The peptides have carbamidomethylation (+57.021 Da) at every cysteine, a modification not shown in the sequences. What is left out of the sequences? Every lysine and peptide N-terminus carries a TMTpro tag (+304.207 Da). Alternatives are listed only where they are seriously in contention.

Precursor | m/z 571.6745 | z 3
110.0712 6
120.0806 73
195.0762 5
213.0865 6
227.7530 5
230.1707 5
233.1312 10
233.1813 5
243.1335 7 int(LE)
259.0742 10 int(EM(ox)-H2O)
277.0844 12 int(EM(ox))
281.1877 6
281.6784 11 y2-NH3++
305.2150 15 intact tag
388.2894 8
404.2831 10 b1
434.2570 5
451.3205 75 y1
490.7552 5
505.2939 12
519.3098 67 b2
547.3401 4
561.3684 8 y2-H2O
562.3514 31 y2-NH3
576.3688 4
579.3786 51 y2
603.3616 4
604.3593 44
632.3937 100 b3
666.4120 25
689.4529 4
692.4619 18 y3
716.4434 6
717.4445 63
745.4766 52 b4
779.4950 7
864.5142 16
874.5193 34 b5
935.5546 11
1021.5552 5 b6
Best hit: VDILEM(ox)LQK
Conf.: very high, 99%
Mods: oxidation on M6 | Monoisotopic mass: 1712.0039 Da | Cleavages seen: 8 of 8 | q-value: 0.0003 | Species: Homo sapiens | Order not shown by the fragments: none

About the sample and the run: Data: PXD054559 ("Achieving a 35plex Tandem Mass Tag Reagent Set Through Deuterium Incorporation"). Taxonomy: Homo sapiens. The sample: material: cells. Proteins were digested with trypsin. Precursors were fragmented using HCD.